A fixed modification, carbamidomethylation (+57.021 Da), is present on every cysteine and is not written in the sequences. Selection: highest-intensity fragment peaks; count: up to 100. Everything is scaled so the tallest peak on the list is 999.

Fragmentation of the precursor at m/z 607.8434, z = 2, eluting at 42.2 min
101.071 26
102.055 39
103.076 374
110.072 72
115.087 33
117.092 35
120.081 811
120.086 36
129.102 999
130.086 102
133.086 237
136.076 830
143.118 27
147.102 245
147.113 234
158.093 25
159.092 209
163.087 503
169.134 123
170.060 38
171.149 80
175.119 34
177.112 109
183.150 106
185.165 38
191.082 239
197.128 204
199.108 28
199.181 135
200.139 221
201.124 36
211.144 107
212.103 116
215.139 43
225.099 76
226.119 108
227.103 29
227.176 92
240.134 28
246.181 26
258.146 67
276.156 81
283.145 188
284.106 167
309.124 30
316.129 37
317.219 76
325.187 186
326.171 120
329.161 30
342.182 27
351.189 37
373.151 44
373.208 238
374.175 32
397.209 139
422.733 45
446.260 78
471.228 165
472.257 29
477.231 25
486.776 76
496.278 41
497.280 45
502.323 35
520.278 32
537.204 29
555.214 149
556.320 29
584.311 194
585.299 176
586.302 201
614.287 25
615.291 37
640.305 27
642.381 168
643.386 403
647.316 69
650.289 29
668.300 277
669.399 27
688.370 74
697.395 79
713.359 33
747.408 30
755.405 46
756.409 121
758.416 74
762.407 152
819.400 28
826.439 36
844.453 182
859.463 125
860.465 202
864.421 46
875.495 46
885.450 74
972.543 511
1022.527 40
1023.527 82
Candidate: (carb)-AKPLMELIEK - unlikely, 35%
Observed mass: 1213.672 Da
Fragment ions: {"imm(E)": 102.06, "y1-18": 129.10, "y1-17": 130.09, "y1": 147.11, "b2-17": 226.12, "y2-18": 258.15, "y2": 276.16, "y8^2": 486.78, "y4": 502.32, "b6": 713.36, "y6": 762.41, "b7": 826.44, "y7": 875.50, "y8": 972.54}

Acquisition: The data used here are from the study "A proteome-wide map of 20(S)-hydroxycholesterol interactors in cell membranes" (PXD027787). In terms of species, the sample is from Mus musculus. A biotinylated, photoreactive chemoproteomics probe mimicking the osteogenic oxysterol 20(S)-hydroxycholesterol was used to map its protein interactors in membranes of living mouse fibroblasts. Probe pulldowns with competition by 20(S)-hydroxycholesterol and related sterols were quantified by TMT multiplexing or label-free analysis. Experimental condition: strain: NIH3T3; material: cell lysate; extract: biotinylated 20(S)-hydroxycholesterol probe pulldown. For digestion, trypsin was used. Fragmented by HCD.